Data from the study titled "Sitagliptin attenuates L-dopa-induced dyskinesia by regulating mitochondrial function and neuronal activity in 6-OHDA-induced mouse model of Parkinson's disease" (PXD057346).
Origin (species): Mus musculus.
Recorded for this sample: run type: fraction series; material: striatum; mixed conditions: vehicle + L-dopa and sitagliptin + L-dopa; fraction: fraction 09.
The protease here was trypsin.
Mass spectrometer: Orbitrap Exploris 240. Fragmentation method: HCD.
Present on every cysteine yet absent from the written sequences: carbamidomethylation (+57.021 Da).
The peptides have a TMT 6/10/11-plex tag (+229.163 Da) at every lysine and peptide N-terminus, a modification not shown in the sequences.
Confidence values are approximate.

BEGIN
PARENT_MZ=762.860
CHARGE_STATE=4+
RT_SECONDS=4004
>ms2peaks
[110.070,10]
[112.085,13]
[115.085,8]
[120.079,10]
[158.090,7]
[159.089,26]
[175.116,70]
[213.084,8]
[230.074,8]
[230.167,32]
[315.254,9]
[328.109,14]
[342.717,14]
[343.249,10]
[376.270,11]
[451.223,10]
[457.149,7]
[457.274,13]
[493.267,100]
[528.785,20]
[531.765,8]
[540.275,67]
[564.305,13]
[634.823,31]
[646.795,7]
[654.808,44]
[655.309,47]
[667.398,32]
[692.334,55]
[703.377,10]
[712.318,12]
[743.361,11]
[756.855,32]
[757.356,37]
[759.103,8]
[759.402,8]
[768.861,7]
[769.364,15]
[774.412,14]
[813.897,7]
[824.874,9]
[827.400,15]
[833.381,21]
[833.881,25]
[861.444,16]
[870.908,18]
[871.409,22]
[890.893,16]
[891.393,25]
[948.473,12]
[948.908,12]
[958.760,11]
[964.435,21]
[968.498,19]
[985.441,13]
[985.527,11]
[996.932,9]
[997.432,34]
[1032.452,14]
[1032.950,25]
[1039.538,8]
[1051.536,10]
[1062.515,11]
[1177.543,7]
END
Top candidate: INARWDAPDDELDNDNSSARLFER
Assignment confidence: secure, 99%
Theoretical neutral mass: 3047.4536 Da
Intensity explained: 84%
Measured neutral mass: 3047.411 Da
Order not fixed by the main ion series: N2-R4, W5-D6, P8-D9, N14-D15, N16-R20, F22-E23
Marked peaks: 112.085 [imm R-NH3]; 120.079 [imm F]; 158.090 [y1-NH3+]; 159.089 [imm W]; 175.116 [y1+]; 213.084 [internal PD]; 230.074 [internal DN]; 230.167 [cleaved tag]; 315.254 [a1+]; 328.109 [internal PDD]; 342.717 [b4++]; 343.249 [b1+]; 451.223 [y3+]; 457.149 [internal PDDE]; 493.267 [b6++]; 528.785 [b7++]; 531.765 [y9-NH3++]; 540.275 [y9++]; 564.305 [y4+]; 634.823 [b9++]; 654.808 [y11++]; 655.309 [y11++ M+1]; 667.398 [b4-NH3+]; 692.334 [b10++]; 703.377 [y5-NH3+]; 712.318 [y12++]; 756.855 [b11++]; 757.356 [b11++ M+1]; 768.861 [y13++]; 774.412 [y6-NH3+]; 824.874 [y14-NH3++]; 833.381 [y14++]; 833.881 [y14++ M+1]; 861.444 [y7-NH3+]; 870.908 [b13++]; 871.409 [b13++ M+1]; 890.893 [y15++]; 891.393 [y15++ M+1]; 948.473 [y8-NH3+]; 968.498 [b6-NH3+]; 985.441 [b15++]; 985.527 [b6+]; 996.932 [y17++]; 1032.452 [y18++]; 1032.950 [y18++ M+1]; 1039.538 [b7-NH3+]; 1062.515 [y9-NH3+]; 1177.543 [y10-NH3+]